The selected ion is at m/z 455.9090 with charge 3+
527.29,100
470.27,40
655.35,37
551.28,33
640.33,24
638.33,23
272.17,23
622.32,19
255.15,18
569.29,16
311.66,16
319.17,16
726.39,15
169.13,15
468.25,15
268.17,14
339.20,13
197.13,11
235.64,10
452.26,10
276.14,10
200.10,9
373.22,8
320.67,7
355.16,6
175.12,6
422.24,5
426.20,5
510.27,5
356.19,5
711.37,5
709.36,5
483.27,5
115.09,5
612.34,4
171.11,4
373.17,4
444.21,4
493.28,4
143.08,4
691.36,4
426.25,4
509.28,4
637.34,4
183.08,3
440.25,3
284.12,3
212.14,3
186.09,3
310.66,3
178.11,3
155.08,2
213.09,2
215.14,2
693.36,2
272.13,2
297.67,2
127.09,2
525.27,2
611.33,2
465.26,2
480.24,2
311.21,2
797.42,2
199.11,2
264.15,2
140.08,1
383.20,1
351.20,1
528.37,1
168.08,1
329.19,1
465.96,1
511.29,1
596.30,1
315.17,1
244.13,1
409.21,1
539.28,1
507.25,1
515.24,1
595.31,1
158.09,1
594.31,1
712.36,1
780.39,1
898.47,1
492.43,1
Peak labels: y1 +R 175.12, y2 +P 272.17, y3 +T 373.22, y4 +P 470.27, y4 2+ 235.64, y5 +G 527.29, y5 2+ 264.15, y6 +Q 655.35, y7 +A 726.39, y9 +TA 898.47, b2 +PV 197.13, b3 +A 268.17, b4 +A 339.20, b5 +E 468.25, b6 +T 569.29, b7 +A 640.33, b8 +A 711.37, y1-NH3 158.09, y2-NH3 255.15, y3-NH3 356.19, y3-H2O 2+ 178.11, y4-H2O 452.26, y5-H2O 509.28, y5-NH3 510.27, y6-H2O 637.34, y6-NH3 638.33, y6-H2O 2+ 319.17, y7-NH3 709.36, b6-H2O 551.28, b7-H2O 622.32, b8-H2O 693.36, a2 169.13, a4 311.21, a5 440.25, a7 612.34, internal-AA-CO 115.09, internal-GP-CO 127.09, internal-AA 143.08, internal-GP 155.08, internal-VA 171.11, internal-QG 186.09, internal-PT 199.11, internal-AQ 200.10, internal-TAA 244.13, internal-AAE 272.13, internal-AAET 373.17
First choice: PVAAETAAQGPTPR [99%]
PTMs: none
Formula: C58H96N18O20
Precursor mass error: +0.3 ppm
Cleavages seen: 12 of 13
Protein match: Acyl-CoA (8-3)-desaturase (FADS1, O60427)
Location: 5-18
Protein's organism: Homo sapiens
Measured neutral mass: 1364.705 Da
Order not shown by the fragments: P1-V2

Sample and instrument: Source organism: Homo sapiens. The method of fragmentation was HCD.